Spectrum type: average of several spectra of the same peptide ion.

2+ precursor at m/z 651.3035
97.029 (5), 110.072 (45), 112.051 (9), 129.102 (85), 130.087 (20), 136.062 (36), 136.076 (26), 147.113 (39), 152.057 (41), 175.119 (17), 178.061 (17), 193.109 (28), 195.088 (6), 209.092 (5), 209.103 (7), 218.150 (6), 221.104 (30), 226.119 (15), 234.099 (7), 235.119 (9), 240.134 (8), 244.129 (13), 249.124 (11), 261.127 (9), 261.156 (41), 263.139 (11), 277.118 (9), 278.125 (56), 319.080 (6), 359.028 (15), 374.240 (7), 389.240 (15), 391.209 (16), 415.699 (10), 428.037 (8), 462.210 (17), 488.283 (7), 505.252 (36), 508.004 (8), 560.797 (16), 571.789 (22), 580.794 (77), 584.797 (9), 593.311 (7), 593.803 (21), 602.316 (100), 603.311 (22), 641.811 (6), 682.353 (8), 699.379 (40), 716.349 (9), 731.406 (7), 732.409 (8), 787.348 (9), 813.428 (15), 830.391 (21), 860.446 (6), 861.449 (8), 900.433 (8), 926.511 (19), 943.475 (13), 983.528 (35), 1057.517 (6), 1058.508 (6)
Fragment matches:
147.113,y1
261.156,y2
374.240,y3
488.283,y4
699.379,y6
813.428,y7
926.511,y8
983.528,y9
560.797,y10²⁺
319.080,b2
129.102,y1-H2O
130.087,y1-NH3
244.129,y2-NH3
682.353,y6-NH3
221.104,b2-H3PO4
278.125,b3-H3PO4
391.209,b4-H3PO4
505.252,b5-H3PO4
716.349,b7-H3PO4
830.391,b8-H3PO4
415.699,b8-H3PO4²⁺
943.475,b9-H3PO4
1057.517,b10-H3PO4
195.088,internal-HG
110.072,immonium H
1058.508,b10-H3PO4+i
Possible peptides:
- T[+79.9663]HGLNPNNLNK (99%)
Theoretical neutral mass: 1300.5925 Da
Share of listed intensity explained: 48%
Cleavages seen: 9 of 10
Protein's organism: Escherichia coli
Stretches of unproven order: P6-N7

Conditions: This sample is of Escherichia coli origin. The data were collected using HCD fragmentation.